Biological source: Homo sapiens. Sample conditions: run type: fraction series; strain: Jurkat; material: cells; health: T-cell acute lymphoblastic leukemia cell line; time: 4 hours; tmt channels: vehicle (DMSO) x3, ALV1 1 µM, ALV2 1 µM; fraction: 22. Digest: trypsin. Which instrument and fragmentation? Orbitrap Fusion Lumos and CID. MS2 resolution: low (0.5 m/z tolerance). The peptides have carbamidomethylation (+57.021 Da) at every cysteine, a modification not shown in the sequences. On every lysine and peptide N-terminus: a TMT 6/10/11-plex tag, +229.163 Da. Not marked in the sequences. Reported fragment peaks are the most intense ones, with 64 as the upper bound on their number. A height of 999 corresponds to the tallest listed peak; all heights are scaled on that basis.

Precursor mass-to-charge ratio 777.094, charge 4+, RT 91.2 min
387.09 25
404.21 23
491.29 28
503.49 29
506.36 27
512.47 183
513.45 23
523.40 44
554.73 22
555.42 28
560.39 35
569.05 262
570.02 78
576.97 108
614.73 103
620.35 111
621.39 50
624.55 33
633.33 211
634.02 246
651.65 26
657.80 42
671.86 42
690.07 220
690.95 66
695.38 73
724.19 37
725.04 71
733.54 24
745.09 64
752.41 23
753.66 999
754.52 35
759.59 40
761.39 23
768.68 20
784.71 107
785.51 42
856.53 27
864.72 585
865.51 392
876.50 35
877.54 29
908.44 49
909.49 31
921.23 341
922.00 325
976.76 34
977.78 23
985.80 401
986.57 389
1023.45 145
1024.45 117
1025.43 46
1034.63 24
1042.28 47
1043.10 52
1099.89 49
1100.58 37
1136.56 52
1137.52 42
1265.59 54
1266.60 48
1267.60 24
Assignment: CTECQDIELCPECFSAGAEIGHHR
ID confidence: confident
Other candidates: none in contention
PTMs: only the fixed ones
Formula: C124[13C]4H198N37[15N]O44S4
Organism: Homo sapiens
Neutral mass: 3104.347 Da
Assigned peaks:
387.09 25 n/a
404.21 23 n/a
491.29 28 b2
503.49 29 n/a
506.36 27 y4
512.47 183 b6 2+
513.45 23 n/a
523.40 44 n/a
554.73 22 n/a
555.42 28 n/a
560.39 35 n/a
569.05 262 b7 2+
570.02 78 n/a
576.97 108 y15 3+
614.73 103 y16 3+
620.35 111 b3
621.39 50 b3 13C
624.55 33 n/a
633.33 211 b8 2+
634.02 246 n/a
651.65 26 n/a
657.80 42 n/a
671.86 42 n/a
690.07 220 b9 2+
690.95 66 n/a
695.38 73 n/a
724.19 37 n/a
725.04 71 n/a
733.54 24 n/a
745.09 64 n/a
752.41 23 n/a
753.66 999 n/a
754.52 35 n/a
759.59 40 n/a
761.39 23 n/a
768.68 20 n/a
784.71 107 y14 2+
785.51 42 n/a
856.53 27 n/a
864.72 585 y15 2+
865.51 392 n/a
876.50 35 y8
877.54 29 n/a
908.44 49 b5
909.49 31 b5 13C
921.23 341 y16 2+
922.00 325 n/a
976.76 34 n/a
977.78 23 n/a
985.80 401 y17 2+
986.57 389 n/a
1023.45 145 b6
1024.45 117 b6 13C
1025.43 46 n/a
1034.63 24 y10
1042.28 47 n/a
1043.10 52 n/a
1099.89 49 n/a
1100.58 37 n/a
1136.56 52 b7
1137.52 42 b7 13C
1265.59 54 b8
1266.60 48 b8 13C
1267.60 24 n/a